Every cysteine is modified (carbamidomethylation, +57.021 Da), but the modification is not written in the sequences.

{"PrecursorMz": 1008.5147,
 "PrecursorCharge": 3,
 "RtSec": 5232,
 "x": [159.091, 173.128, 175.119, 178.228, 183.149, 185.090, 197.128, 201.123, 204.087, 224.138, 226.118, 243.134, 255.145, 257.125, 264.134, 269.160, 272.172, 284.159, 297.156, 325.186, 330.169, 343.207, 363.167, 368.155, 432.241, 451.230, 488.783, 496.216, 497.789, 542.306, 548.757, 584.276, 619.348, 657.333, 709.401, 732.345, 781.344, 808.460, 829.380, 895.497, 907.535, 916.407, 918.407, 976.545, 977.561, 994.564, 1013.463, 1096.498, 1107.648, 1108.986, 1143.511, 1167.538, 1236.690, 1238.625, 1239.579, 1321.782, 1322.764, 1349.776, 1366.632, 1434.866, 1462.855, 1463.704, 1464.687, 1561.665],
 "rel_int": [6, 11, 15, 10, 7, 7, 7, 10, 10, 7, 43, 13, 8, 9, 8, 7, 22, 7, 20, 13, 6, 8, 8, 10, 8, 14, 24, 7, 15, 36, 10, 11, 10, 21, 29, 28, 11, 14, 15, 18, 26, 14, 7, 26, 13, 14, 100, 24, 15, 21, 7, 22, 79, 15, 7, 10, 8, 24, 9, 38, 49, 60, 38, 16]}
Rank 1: ILRGPGDVVSIEILPGAAAT(+79.97)PSGDDAQAPR
Match confidence: 99%
Modified residues: phosphorylation on T20; Share of listed intensity explained: 76%; Protein's organism: Mus musculus; Precursor neutral mass: 3022.522 Da; Order not shown by the fragments: I1-D7, P15-T20, G23-D24, A26-Q27
Peak annotations:
y10	1013.463
b12	1236.690
y16-H3PO4	1463.704
b14	1462.855
internal PGA	226.118
a14	1434.866
y5	542.306
b7	709.401
y16-H3PO4²⁺	732.345
b10-H2O	976.545
b9	907.535
y11-H3PO4	1096.498
b10-H2O²⁺	488.783
b13	1349.776
y12-H3PO4	1167.538
y2	272.172
y6	657.333
internal QAP	297.156
y16	1561.665
b10²⁺	497.789
y8	829.380
b11	1107.648
y1	175.119
y9	916.407
b10	994.564
b8	808.460
internal IE	243.134
internal SI-CO	173.128
y12-H3PO4²⁺	584.276
y16²⁺	781.344
internal SI	201.123
a13	1321.782
y11-H3PO4²⁺	548.757
y15-H3PO4	1366.632
y3	343.207
y2-NH3	255.145
internal PS	185.090

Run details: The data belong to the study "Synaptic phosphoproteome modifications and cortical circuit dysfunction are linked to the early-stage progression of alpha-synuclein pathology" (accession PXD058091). The origin of the sample is Mus musculus. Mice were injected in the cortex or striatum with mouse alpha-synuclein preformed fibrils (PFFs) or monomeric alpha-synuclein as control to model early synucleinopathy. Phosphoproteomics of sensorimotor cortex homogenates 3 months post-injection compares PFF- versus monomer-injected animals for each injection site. Sample conditions: strain: C57; material: sensorimotor cortex homogenate; treatment: alpha-synuclein preformed fibrils; time: 3 months post-injection; extract: phosphopeptide enrichment (PolyMAC). Digestion protease: trypsin. The peptide ions were fragmented by HCD; the mass spectrometer was Orbitrap Fusion Lumos.